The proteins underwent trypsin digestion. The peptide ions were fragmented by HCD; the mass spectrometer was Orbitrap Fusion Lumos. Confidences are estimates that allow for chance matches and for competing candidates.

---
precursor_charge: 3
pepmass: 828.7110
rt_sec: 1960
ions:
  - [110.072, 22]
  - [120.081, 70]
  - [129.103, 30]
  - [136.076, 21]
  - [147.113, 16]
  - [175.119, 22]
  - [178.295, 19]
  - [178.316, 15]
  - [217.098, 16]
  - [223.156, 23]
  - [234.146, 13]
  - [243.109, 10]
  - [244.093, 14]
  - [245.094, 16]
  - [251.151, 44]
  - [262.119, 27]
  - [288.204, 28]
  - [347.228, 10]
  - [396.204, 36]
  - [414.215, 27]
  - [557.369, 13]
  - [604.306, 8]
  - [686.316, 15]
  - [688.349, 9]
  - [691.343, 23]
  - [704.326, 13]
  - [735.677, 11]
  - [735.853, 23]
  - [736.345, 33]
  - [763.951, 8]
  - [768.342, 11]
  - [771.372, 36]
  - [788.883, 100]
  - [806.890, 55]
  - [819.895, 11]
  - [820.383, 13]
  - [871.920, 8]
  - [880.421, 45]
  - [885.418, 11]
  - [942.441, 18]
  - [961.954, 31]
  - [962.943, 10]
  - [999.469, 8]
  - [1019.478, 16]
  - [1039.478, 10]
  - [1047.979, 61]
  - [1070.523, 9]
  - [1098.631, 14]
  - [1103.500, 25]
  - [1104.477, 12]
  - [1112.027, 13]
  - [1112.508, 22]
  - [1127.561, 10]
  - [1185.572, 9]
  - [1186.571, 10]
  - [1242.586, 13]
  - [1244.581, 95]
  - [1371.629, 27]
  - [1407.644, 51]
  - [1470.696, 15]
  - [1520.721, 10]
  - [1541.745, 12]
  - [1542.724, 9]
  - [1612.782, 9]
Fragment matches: {"110.072": "immonium H", "120.081": "immonium F", "136.076": "immonium Y", "175.119": "y(1)", "243.109": "NQ internal", "244.093": "EN internal", "245.094": "b(2)-NH3", "262.119": "b(2)", "604.306": "y(5)", "686.316": "y(11)^2", "691.343": "y(6)", "735.853": "y(12)^2", "771.372": "y(13)^2", "806.890": "y(14)^2", "871.920": "y(15)-NH3^2", "880.421": "y(15)^2", "885.418": "y(7)", "961.954": "y(16)^2", "999.469": "y(8)", "1019.478": "y(17)^2", "1039.478": "y(18)-NH3^2", "1047.979": "y(18)^2", "1103.500": "y(19)-NH3^2", "1127.561": "y(9)", "1242.586": "y(10)", "1371.629": "y(11)", "1470.696": "y(12)", "1541.745": "y(13)", "1612.782": "y(14)"}
Suggested sequence: FNQGDYFAAVEDKNH[Carbamidomethyl]SENVSR
Confidence: 80%
Other candidates: FNQGDYFAAVEDK[Carbamidomethyl]NHSENVSR [5%]
Positional isomers that this scan does not fully resolve.